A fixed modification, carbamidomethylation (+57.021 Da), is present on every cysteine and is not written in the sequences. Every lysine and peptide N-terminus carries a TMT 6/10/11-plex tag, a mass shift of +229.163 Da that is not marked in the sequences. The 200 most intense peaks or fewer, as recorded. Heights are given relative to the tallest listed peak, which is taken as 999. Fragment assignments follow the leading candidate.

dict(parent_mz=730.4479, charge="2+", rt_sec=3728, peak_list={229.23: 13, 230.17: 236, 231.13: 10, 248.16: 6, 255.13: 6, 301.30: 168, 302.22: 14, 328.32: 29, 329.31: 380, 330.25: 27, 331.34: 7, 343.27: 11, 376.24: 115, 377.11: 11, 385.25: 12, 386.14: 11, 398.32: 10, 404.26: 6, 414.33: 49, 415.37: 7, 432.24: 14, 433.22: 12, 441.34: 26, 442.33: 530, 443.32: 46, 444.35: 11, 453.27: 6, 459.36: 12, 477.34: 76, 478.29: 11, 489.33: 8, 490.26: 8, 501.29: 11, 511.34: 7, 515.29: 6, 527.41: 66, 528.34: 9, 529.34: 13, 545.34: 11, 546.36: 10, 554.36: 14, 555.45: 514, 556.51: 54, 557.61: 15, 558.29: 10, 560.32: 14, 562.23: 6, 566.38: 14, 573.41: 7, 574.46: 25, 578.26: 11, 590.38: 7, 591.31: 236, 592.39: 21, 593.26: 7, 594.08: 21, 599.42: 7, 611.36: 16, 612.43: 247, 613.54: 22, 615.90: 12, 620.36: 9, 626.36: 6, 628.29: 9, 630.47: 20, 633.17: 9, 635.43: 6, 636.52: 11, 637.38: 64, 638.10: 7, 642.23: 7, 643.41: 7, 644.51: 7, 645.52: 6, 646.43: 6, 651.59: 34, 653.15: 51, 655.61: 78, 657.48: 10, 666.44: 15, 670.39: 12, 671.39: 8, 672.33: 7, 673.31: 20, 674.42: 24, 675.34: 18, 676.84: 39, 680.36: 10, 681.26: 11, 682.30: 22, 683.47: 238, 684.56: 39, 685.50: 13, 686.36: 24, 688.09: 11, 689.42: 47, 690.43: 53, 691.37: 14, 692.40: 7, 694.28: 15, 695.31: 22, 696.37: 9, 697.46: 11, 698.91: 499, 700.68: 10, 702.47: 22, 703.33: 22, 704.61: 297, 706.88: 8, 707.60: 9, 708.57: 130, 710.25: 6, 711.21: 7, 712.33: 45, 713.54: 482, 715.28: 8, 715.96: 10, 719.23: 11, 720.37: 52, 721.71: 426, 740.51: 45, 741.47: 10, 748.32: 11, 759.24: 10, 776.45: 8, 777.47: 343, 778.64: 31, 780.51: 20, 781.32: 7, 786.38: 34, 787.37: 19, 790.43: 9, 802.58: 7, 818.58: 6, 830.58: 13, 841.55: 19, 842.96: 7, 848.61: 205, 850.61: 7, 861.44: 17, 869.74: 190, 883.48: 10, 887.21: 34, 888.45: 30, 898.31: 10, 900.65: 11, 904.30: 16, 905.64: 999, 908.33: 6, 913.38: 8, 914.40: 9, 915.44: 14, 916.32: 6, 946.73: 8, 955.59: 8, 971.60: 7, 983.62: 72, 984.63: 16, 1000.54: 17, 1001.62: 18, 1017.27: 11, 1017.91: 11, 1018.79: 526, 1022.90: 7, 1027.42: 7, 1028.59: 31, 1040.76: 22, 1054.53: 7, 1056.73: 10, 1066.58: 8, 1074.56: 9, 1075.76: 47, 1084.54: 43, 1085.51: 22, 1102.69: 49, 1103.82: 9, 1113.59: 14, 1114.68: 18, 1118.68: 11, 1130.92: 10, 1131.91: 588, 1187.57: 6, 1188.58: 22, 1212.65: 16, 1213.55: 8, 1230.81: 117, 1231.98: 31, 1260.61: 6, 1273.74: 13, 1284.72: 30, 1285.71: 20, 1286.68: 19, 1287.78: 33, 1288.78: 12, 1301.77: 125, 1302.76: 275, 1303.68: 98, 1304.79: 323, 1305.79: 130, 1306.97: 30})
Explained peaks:
376.24  y1
477.34  y2
591.31  y3
720.37  y4
777.47  y5
848.61  y6
905.64  y7
1018.79  y8
1131.91  y9
329.31  b1
442.33  b2
555.45  b3
612.43  b4
683.47  b5
740.51  b6
869.74  b7
983.62  b8
1084.54  b9
574.46  y3-NH3
702.47  y4-H2O
703.33  y4-NH3
301.30  a1
414.33  a2
527.41  a3
721.71  parent-H2O^2+
377.11  y1 isotope
443.32  b2 isotope
478.29  y2 isotope
556.51  b3 isotope
592.39  y3 isotope
613.54  b4 isotope
684.56  b5 isotope
741.47  b6 isotope
778.64  y5 isotope
984.63  b8 isotope
1085.51  b9 isotope
Suggested sequence: VLLGAGENTK
P(correct): 99%
Not ruled out: none close
PTMs: only the fixed ones | Molecular formula: C59[13C]8H116N14[15N]2O19 | Precursor mass error: +0.1 ppm | Explained intensity: 56% | Measured neutral mass: 1458.881 Da

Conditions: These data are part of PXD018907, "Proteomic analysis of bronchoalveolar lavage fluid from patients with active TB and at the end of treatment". Organism: Homo sapiens. Recorded for this sample: material: bronchoalveolar lavage fluid supernatant; mixed groups: active TB pretreatment and end of treatment in one TMT set; extract: albumin and IgG depleted, C18 StageTip fractionated peptides; fraction: fraction 5. Digestion of the proteins employed trypsin. Setup: Orbitrap Fusion Lumos, CID. The fragment scans are low resolution (about ±0.5 m/z).